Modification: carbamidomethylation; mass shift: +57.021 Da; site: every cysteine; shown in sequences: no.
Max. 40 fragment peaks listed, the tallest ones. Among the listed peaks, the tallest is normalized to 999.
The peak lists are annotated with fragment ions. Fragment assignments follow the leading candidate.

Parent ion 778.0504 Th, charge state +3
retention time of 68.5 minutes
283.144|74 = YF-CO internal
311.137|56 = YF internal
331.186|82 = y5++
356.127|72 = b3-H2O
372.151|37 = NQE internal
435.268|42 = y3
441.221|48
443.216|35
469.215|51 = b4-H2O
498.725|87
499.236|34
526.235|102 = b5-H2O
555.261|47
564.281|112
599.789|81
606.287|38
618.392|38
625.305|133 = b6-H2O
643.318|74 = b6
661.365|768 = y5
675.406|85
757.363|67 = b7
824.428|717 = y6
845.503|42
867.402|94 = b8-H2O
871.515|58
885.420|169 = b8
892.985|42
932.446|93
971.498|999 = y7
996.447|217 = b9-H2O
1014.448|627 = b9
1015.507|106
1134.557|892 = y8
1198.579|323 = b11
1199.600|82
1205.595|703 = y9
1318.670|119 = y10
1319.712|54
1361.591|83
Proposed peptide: EPM(ox)IGVNQELAYFYPELFR
Probability correct: 99%
Modifications: oxidation on M3
Chemical formula: C109H158N24O31S
Precursor mass error: +2.1 ppm
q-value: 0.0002
Protein match: Alpha-S1-casein (CSN1S1, P02662)
Location: 148-166
Species: Bos taurus
Order taken from the database: E1-V6, P15-E16, L17-R19

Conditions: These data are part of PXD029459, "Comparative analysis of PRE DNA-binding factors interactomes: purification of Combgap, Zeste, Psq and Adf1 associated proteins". The sample comes from Drosophila melanogaster. Affinity purification coupled to mass spectrometry was used to identify proteins associated with four Polycomb Response Element DNA-binding factors (Combgap, Psq, Zeste and Adf1) in Drosophila. Nuclear extracts from S2 cells were immunoprecipitated with polyclonal antibodies against each factor or with non-immune rabbit IgG as a control, each in triplicate. The sample: strain: S2 cells; material: nuclear extract; extract: immunoprecipitation eluate. The peptides come from proteins digested with trypsin. The mass spectrometer was Orbitrap Fusion Lumos.